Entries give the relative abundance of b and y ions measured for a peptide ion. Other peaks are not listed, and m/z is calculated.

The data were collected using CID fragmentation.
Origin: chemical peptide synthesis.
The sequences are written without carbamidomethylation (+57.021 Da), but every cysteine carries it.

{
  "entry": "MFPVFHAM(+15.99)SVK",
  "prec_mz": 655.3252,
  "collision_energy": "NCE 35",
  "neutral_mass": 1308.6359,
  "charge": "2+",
  "MZ": [279.116, 376.169, 418.210, 475.237, 480.249, 516.271, 551.286, 582.272, 589.805, 622.306, 688.345, 759.365, 830.402, 835.413, 934.482, 1031.534, 1163.538],
  "int": [3, 1, 2, 2, 1, 100, 2, 1, 4, 3, 6, 2, 1, 10, 2, 15, 2],
  "assignment": ["b2", "b3", "y7++", "b4", "y4", "y9++", "y5", "b10++", "y10++", "b5", "y6", "b6", "b7", "y7", "y8", "y9", "b10"]
}

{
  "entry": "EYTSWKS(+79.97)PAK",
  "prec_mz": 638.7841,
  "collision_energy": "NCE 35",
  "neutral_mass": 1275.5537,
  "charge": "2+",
  "MZ": [218.150, 293.113, 315.203, 394.161, 398.691, 442.207, 481.193, 482.201, 492.731, 565.731, 574.263, 610.296, 667.272, 795.367, 796.375, 883.407, 962.366, 984.455, 1130.455],
  "int": [5, 5, 66, 8, 3, 13, 14, 37, 37, 9, 55, 100, 17, 22, 31, 37, 5, 28, 16],
  "assignment": ["y2", "b2", "y3", "b3", "y6++", "y7++", "b4", "y4", "y8++", "b9++", "y9++", "y5", "b5", "b6", "y6", "y7", "b7", "y8", "b9"]
}

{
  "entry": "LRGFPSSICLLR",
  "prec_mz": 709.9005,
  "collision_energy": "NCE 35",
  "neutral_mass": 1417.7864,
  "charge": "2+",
  "MZ": [270.192, 288.203, 327.214, 329.687, 401.287, 429.745, 473.263, 474.282, 509.761, 546.797, 561.318, 566.303, 571.335, 575.308, 622.845, 653.358, 658.367, 674.402, 745.399, 761.434, 848.466, 858.483, 945.519, 1018.514, 1092.587, 1131.598, 1149.609, 1244.682],
  "int": [13, 4, 2, 1, 4, 20, 4, 12, 5, 3, 10, 4, 3, 4, 2, 10, 6, 11, 6, 8, 11, 19, 100, 16, 14, 21, 94, 35],
  "assignment": ["b2", "y2", "b3", "b6++", "y3", "b8++", "y8++", "b4", "b9++", "y9++", "y4", "b10++", "b5", "y10++", "b11++", "y11++", "b6", "y5", "b7", "y6", "y7", "b8", "y8", "b9", "y9", "b10", "y10", "b11"]
}

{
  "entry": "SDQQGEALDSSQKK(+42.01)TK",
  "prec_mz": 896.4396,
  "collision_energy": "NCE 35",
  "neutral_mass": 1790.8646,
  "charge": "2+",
  "MZ": [331.125, 418.266, 459.183, 482.259, 516.205, 546.361, 574.320, 638.841, 645.247, 667.352, 674.420, 716.285, 731.381, 761.452, 772.863, 795.410, 823.387, 829.369, 848.484, 852.924, 944.396, 963.511, 1031.428, 1076.595, 1118.460, 1147.632, 1246.518, 1276.674, 1333.696, 1374.613, 1461.754, 1544.719, 1645.766],
  "int": [2, 17, 5, 5, 5, 9, 2, 3, 9, 7, 7, 12, 9, 14, 4, 61, 6, 15, 100, 7, 18, 61, 3, 42, 1, 57, 2, 8, 36, 5, 3, 9, 3],
  "assignment": ["b3", "y3", "b4", "y8++", "b5", "y4", "y10++", "y11++", "b6", "y12++", "y5", "b7", "y13++", "y6", "b14++", "y14++", "b15++", "b8", "y7", "y15++", "b9", "y8", "b10", "y9", "b11", "y10", "b12", "y11", "y12", "b13", "y13", "b14", "b15"]
}

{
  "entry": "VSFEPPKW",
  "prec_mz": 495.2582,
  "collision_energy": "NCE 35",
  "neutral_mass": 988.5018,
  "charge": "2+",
  "MZ": [187.108, 205.097, 264.152, 333.192, 334.176, 393.213, 402.208, 430.245, 445.724, 463.219, 527.298, 560.271, 656.340, 657.324, 785.419, 803.409, 890.441],
  "int": [10, 16, 5, 3, 3, 4, 49, 3, 9, 48, 100, 1, 13, 6, 13, 30, 8],
  "assignment": ["b2", "y1", "y4++", "y2", "b3", "b7++", "y6++", "y3", "y7++", "b4", "y4", "b5", "y5", "b6", "b7", "y6", "y7"]
}

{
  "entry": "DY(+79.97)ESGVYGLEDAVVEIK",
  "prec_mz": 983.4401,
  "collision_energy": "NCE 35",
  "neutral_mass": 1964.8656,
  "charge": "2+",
  "MZ": [359.064, 389.239, 488.106, 508.287, 575.138, 587.376, 618.330, 632.160, 658.413, 667.864, 696.374, 731.228, 773.440, 804.412, 894.292, 902.483, 925.927, 951.313, 1015.567, 1064.397, 1072.589, 1193.440, 1235.652, 1308.467, 1334.720, 1379.504, 1391.742, 1478.774, 1577.641, 1607.816, 1706.683, 1819.767],
  "int": [7, 10, 30, 1, 9, 9, 2, 8, 6, 5, 3, 29, 15, 6, 31, 38, 13, 30, 10, 21, 70, 14, 100, 5, 15, 10, 27, 33, 20, 4, 8, 11],
  "assignment": ["b2", "y3", "b3", "y9++", "b4", "y5", "y11++", "b5", "y6", "y12++", "y13++", "b6", "y7", "y15++", "b7", "y8", "y16++", "b8", "y9", "b9", "y10", "b10", "y11", "b11", "y12", "b12", "y13", "y14", "b14", "y15", "b15", "b16"]
}

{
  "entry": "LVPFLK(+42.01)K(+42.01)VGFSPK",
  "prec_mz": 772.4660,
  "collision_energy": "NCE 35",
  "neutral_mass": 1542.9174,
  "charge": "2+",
  "MZ": [244.166, 331.198, 478.266, 535.287, 544.329, 634.356, 666.390, 740.471, 804.461, 910.576, 974.567, 1009.644, 1066.666, 1087.651, 1213.734, 1300.766, 1331.772],
  "int": [2, 6, 3, 6, 1, 3, 100, 3, 4, 3, 2, 4, 3, 2, 7, 8, 3],
  "assignment": ["y2", "y3", "y4", "y5", "y9++", "y6", "y11++", "b6", "y7", "b7", "y8", "b8", "b9", "y9", "b10", "b11", "y11"]
}

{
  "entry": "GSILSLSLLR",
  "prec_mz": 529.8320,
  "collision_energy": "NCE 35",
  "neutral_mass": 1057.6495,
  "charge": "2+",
  "MZ": [175.119, 258.145, 288.203, 344.721, 371.229, 401.287, 458.261, 488.319, 501.321, 571.345, 601.403, 658.377, 688.435, 771.461, 801.519, 884.545, 914.603],
  "int": [8, 18, 32, 2, 34, 33, 37, 65, 1, 24, 40, 16, 100, 11, 41, 13, 2],
  "assignment": ["y1", "b3", "y2", "y6++", "b4", "y3", "b5", "y4", "y9++", "b6", "y5", "b7", "y6", "b8", "y7", "b9", "y8"]
}

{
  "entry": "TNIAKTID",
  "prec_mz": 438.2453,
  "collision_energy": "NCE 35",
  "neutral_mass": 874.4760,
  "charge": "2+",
  "MZ": [134.045, 216.098, 247.129, 315.184, 329.182, 330.700, 348.177, 371.727, 387.721, 400.219, 476.271, 528.314, 547.309, 629.362, 660.393, 742.446, 774.436],
  "int": [14, 86, 3, 1, 42, 9, 6, 25, 8, 14, 29, 3, 100, 6, 87, 38, 2],
  "assignment": ["y1", "b2", "y2", "b6++", "b3", "y6++", "y3", "b7++", "y7++", "b4", "y4", "b5", "y5", "b6", "y6", "b7", "y7"]
}

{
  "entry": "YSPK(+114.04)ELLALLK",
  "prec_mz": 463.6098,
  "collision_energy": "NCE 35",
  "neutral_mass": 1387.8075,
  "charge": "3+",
  "MZ": [147.113, 222.663, 251.103, 260.197, 279.205, 295.650, 335.747, 348.155, 360.172, 373.281, 400.268, 416.714, 444.318, 473.256, 508.774, 521.337, 557.402, 565.316, 569.863, 590.293, 613.379, 621.858, 670.486, 719.336, 799.529, 832.420, 1016.541, 1138.719],
  "int": [2, 23, 37, 9, 14, 23, 20, 2, 24, 24, 3, 64, 100, 19, 23, 2, 77, 10, 87, 8, 9, 9, 26, 18, 12, 14, 2, 3],
  "assignment": ["y1", "y4++", "b2", "y2", "y5++", "b4++", "y6++", "b3", "b5++", "y3", "y7++", "b6++", "y4", "b7++", "b8++", "y8++", "y5", "b9++", "y9++", "b4", "y10++", "b10++", "y6", "b5", "y7", "b6", "b8", "y9"]
}

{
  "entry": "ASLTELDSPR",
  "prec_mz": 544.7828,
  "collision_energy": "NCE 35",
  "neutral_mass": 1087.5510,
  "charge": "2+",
  "MZ": [159.076, 175.119, 272.160, 294.161, 358.682, 359.204, 373.208, 465.748, 474.231, 502.251, 509.264, 587.315, 615.335, 716.357, 730.362, 817.405, 914.447, 930.489],
  "int": [2, 4, 25, 2, 2, 58, 26, 84, 67, 30, 14, 72, 25, 54, 41, 100, 2, 13],
  "assignment": ["b2", "y1", "b3", "y5++", "y6++", "y3", "b4", "y8++", "y4", "b5", "y9++", "y5", "b6", "y6", "b7", "y7", "b9", "y8"]
}

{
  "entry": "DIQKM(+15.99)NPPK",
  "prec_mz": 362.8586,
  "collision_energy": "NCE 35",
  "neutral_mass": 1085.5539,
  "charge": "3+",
  "MZ": [171.113, 229.118, 316.657, 341.218, 357.177, 373.679, 422.205, 429.729, 455.261, 470.731, 485.272, 486.271],
  "int": [3, 22, 2, 14, 3, 2, 15, 100, 3, 6, 1, 2],
  "assignment": ["y3++", "b2", "b5++", "y3", "b3", "b6++", "b7++", "y7++", "y4", "b8++", "b4", "y8++"]
}